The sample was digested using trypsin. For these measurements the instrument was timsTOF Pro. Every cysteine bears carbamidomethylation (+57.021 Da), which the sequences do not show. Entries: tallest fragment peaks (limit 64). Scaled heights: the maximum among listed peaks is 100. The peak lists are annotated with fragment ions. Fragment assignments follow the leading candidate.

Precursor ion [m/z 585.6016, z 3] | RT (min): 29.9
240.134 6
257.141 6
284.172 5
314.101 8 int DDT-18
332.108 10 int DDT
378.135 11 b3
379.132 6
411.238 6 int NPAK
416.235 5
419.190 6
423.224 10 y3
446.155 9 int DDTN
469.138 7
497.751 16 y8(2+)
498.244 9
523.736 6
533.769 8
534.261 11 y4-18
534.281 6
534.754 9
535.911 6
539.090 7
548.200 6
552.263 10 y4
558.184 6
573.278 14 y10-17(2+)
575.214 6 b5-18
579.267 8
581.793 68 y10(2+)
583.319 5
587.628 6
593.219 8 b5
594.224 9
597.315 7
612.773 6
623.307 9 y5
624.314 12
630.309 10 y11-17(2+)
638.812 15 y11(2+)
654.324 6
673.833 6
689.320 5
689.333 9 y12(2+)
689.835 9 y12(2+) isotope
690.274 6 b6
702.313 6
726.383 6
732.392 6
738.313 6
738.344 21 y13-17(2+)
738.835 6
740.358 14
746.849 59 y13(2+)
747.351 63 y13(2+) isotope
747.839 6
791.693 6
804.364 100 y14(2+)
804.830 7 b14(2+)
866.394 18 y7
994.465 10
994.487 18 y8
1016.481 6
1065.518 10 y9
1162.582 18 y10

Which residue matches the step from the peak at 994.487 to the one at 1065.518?
Subtraction gives 71.031, which matches the residue mass of alanine (A) (71.037).

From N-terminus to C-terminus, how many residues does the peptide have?
Number of residues: 15.

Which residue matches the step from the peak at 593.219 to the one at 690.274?
Observed difference: 97.055. Matching residue: proline (P). Residue mass: 97.053.

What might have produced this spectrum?
1) FDDTNPAKENAEFEK (99%)